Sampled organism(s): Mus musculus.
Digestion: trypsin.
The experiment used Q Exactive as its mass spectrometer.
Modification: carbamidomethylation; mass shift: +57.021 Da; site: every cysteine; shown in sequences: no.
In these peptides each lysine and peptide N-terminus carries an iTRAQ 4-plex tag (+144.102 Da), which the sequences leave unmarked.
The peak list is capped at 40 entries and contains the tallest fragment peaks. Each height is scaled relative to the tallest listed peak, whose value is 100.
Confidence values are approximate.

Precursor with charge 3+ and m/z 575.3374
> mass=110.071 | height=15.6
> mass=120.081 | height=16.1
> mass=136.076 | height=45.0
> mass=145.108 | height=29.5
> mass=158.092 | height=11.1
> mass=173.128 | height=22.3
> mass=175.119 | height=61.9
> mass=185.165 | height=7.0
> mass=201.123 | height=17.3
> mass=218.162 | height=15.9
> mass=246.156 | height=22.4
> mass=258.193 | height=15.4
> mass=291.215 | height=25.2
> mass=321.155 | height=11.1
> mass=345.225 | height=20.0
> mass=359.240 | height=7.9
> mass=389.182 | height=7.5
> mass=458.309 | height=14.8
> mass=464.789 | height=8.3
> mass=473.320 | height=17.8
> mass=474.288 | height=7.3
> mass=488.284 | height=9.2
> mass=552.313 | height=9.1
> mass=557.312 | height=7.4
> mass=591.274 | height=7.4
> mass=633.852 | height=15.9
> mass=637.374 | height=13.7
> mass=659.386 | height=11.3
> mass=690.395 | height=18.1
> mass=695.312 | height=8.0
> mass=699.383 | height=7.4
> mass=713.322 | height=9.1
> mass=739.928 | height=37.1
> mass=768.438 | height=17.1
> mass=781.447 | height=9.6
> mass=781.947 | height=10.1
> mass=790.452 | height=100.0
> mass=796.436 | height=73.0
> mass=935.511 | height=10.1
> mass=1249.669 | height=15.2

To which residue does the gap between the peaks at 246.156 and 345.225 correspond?
The distance between the peaks is 99.069, which fits the residue mass of valine (V), 99.068.

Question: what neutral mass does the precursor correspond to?
First m/z − 1.00728, then × 3: 1722.990 Da.

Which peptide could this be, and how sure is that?
TVISNLRPFTLYR
How sure: 99%
Other possibilities: none

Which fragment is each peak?
y1 175.119
y4 552.313
y5 699.383
y6 796.436
y10(2+) 633.852
y11(2+) 690.395
y12(2+) 739.928
b1 246.156
b2 345.225
b3 458.309
b5 659.386
b7(2+) 464.789
b10(2+) 637.374
y1-NH3 158.092
y2-NH3 321.155
y7-NH3 935.511
y10-NH3 1249.669
a1 218.162
internal IS-CO 173.128
internal IS 201.123
F immonium 120.081
Y immonium 136.076
cleaved tag 145.108

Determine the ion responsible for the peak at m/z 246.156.
m/z 246.156 corresponds to b1, i.e. the first residue (T), charge 1+.

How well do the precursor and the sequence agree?
The calculated m/z is 575.3374, so the error is +0.1 ppm.

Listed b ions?
b1, b2, b3, b5, b7 and b10.